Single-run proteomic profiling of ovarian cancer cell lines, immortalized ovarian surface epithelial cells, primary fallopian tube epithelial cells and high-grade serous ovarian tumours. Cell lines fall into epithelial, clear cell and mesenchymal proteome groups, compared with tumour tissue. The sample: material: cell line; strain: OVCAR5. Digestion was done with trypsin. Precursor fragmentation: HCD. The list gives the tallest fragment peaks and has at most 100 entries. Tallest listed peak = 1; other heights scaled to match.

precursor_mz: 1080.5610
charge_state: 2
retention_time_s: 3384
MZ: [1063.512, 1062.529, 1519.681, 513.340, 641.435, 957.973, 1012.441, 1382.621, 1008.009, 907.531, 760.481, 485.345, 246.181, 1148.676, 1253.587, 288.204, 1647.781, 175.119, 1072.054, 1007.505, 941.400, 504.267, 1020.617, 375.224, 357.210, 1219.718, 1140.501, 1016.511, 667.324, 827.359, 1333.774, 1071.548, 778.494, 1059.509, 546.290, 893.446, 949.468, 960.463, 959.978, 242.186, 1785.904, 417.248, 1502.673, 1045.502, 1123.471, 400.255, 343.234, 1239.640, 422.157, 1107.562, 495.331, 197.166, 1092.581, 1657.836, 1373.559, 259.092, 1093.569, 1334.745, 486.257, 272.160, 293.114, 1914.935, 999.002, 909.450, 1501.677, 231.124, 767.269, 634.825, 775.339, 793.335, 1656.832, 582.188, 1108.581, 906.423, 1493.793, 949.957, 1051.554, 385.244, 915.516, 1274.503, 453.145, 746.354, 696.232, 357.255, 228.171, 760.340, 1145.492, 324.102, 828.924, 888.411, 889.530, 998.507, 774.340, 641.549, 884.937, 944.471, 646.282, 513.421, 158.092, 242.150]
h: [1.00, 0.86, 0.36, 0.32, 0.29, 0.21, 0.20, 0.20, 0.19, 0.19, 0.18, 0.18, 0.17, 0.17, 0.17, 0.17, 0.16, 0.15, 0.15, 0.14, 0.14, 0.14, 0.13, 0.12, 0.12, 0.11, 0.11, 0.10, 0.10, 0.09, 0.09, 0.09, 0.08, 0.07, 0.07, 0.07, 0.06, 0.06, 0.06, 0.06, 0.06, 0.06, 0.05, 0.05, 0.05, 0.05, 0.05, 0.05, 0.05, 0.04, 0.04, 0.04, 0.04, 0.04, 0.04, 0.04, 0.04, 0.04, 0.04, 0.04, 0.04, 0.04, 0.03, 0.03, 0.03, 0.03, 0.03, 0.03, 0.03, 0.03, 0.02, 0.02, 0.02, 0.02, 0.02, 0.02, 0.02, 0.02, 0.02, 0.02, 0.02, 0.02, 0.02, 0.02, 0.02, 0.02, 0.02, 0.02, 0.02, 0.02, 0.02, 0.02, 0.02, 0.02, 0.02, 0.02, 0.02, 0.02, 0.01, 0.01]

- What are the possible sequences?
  {"KLTGIKHELQANC(+57.02)YEEVK": "99%"}

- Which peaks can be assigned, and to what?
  [(246.18, "y2+"), (375.22, "y3+"), (504.27, "y4+"), (667.32, "y5+"), (827.36, "y6+"), (941.40, "y7+"), (1012.44, "y8+"), (1140.50, "y9+"), (1253.59, "y10+"), (1382.62, "y11+"), (1519.68, "y12+"), (760.34, "y12++"), (1647.78, "y13+"), (909.45, "y15++"), (959.98, "y16++"), (1016.51, "y17++"), (242.19, "b2+"), (343.23, "b3+"), (400.26, "b4+"), (513.34, "b5+"), (641.44, "b6+"), (778.49, "b7+"), (907.53, "b8+"), (1020.62, "b9+"), (1148.68, "b10+"), (1219.72, "b11+"), (1333.77, "b12+"), (1493.79, "b13+"), (1656.83, "b14+"), (828.92, "b14++"), (1785.90, "b15+"), (893.45, "b15++"), (1914.94, "b16+"), (957.97, "b16++"), (1007.51, "b17++"), (228.17, "y2-H2O+"), (357.21, "y3-H2O+"), (486.26, "y4-H2O+"), (1123.47, "y9-NH3+"), (1501.68, "y12-H2O+"), (1502.67, "y12-NH3+"), (1008.01, "y17-NH3++"), (495.33, "b5-H2O+"), (760.48, "b7-H2O+"), (889.53, "b8-H2O+"), (884.94, "b15-NH3++"), (949.47, "b16-NH3++"), (998.51, "b17-H2O++"), (999.00, "b17-NH3++"), (485.35, "a5+"), (1071.55, "parent-H2O++"), (1072.05, "parent-NH3++"), (242.15, "int LQ"), (259.09, "int EE"), (272.16, "int LTG"), (293.11, "int YE"), (324.10, "int C(+57.02)Y"), (385.24, "int LTGI"), (422.16, "int YEE"), (453.15, "int C(+57.02)YE"), (582.19, "int C(+57.02)YEE")]

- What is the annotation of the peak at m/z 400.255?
  What appears at m/z 400.255 is b4+, namely the first 4 residues (KLTG), charge 1+.